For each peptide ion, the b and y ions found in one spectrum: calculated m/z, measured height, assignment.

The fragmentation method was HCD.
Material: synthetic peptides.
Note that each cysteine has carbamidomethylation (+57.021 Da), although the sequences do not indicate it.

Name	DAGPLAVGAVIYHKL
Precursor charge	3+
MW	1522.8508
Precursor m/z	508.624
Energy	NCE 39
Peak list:
132.10[27] (y1)
187.07[76] (b2)
244.09[22] (b3)
260.20[73] (y2)
280.66[4] (y4^2+)
337.21[8] (y5^2+)
341.15[4] (b4)
386.74[6] (y6^2+)
397.26[100] (y3)
422.26[2] (y7^2+)
450.77[10] (y8^2+)
454.23[14] (b5)
500.30[8] (y9^2+)
525.27[29] (b6)
535.82[4] (y10^2+)
560.32[69] (y4)
624.34[2] (b7)
673.40[43] (y5)
681.36[6] (b8)
752.39[6] (b9)
772.47[16] (y6)
843.51[6] (y7)
900.53[45] (y8)
999.60[18] (y9)
1070.64[14] (y10)
1183.72[4] (y11)

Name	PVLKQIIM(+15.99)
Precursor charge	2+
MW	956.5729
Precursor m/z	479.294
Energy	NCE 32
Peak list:
166.05[100] (y1)
197.13[48] (b2)
279.14[29] (y2)
283.69[2] (b5^2+)
310.21[14] (b3)
340.23[7] (b6^2+)
392.22[5] (y3)
438.31[11] (b4)
520.28[7] (y4)
566.37[23] (b5)
648.37[20] (y5)
679.45[51] (b6)
761.46[48] (y6)
792.53[14] (b7)
860.53[19] (y7)

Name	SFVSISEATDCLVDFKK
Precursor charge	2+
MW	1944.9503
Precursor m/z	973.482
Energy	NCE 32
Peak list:
147.11[6] (y1)
235.11[100] (b2)
275.21[7] (y2)
334.18[35] (b3)
421.21[29] (b4)
422.28[24] (y3)
534.29[3] (b5)
537.30[32] (y4)
621.32[2] (b6)
636.37[12] (y5)
706.84[9] (y12^2+)
749.46[5] (y6)
763.38[6] (y13^2+)
806.90[12] (y14^2+)
821.40[2] (b8)
856.43[7] (y15^2+)
909.49[23] (y7)
1024.51[12] (y8)
1125.56[34] (y9)
1196.60[37] (y10)
1325.64[20] (y11)
1412.67[70] (y12)
1525.76[12] (y13)
1612.79[19] (y14)

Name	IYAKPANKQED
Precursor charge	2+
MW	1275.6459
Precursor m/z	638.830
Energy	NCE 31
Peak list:
134.04[4] (y1)
263.09[3] (y2)
277.15[42] (b2)
348.19[16] (b3)
391.15[4] (y3)
401.19[6] (y7^2+)
465.24[9] (y8^2+)
476.29[4] (b4)
500.76[7] (y9^2+)
507.79[7] (b9^2+)
519.24[7] (y4)
572.31[13] (b10^2+)
582.29[22] (y10^2+)
633.28[6] (y5)
801.37[100] (y7)
886.51[10] (b8)
929.47[10] (y8)
1000.51[29] (y9)
1163.57[4] (y10)

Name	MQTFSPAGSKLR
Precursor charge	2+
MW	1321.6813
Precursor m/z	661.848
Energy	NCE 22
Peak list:
175.12[5] (y1)
260.11[67] (b2)
361.15[37] (b3)
364.72[4] (y7^2+)
508.22[4] (b4)
532.30[34] (y10^2+)
595.25[21] (b5)
596.33[21] (y11^2+)
728.44[83] (y7)
815.47[59] (y8)
962.54[40] (y9)
1063.59[100] (y10)

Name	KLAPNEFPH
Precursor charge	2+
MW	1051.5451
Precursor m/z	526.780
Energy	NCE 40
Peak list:
156.08[60] (y1)
242.19[6] (b2)
253.13[100] (y2)
313.22[11] (b3)
370.67[11] (y6^2+)
400.20[8] (y3)
524.32[1] (b5)
529.24[3] (y4)
643.28[4] (y5)
653.36[5] (b6)
740.34[11] (y6)
800.43[3] (b7)
811.37[6] (y7)
924.46[1] (y8)

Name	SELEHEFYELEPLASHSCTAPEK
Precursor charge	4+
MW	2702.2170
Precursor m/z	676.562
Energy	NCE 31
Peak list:
147.11[13] (y1)
187.11[2] (y3^2+)
217.08[11] (b2)
276.16[2] (y2)
330.17[4] (b3)
373.21[27] (y3)
433.21[18] (y12^3+)
444.25[3] (y4)
465.21[6] (y8^2+)
508.73[4] (y9^2+)
518.22[2] (b8^2+)
544.25[17] (y10^2+)
582.75[5] (b9^2+)
596.27[2] (b5)
600.79[13] (y11^2+)
649.31[100] (y12^2+)
705.32[17] (y6)
713.84[5] (y13^2+)
725.31[13] (b6)
749.01[2] (y19^3+)
770.38[9] (y14^2+)
792.36[13] (y7)
829.72[2] (y21^3+)
834.90[2] (y15^2+)
844.40[5] (b14^2+)
872.38[19] (b7)
929.41[9] (y8)
1016.45[10] (y9)
1035.44[13] (b8)
1054.49[2] (y18^2+)
1087.48[12] (y10)
1164.48[33] (b9)
1200.57[2] (y11)
1277.57[8] (b10)
1297.62[3] (y12)
1406.61[4] (b11)

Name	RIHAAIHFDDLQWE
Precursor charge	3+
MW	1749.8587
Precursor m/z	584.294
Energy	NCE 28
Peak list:
148.06[24] (y1)
334.14[27] (y2)
400.24[5] (b7^2+)
407.25[1] (b3)
473.77[4] (b8^2+)
478.29[1] (b4)
531.29[7] (b9^2+)
549.33[2] (b5)
588.80[52] (b10^2+)
645.34[39] (b11^2+)
662.41[8] (b6)
709.37[100] (b12^2+)
799.47[4] (b7)
802.41[7] (b13^2+)
946.54[1] (b8)
1289.67[1] (b11)

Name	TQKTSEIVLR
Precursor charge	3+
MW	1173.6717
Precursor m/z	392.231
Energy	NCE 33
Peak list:
175.12[66] (y1)
230.11[12] (b2)
288.20[56] (y2)
358.21[4] (b3)
387.27[100] (y3)
459.26[4] (b4)
473.29[5] (y8^2+)
500.36[45] (y4)
546.29[3] (b5)
629.40[10] (y5)
675.33[9] (b6)
716.43[16] (y6)
788.41[1] (b7)
817.48[24] (y7)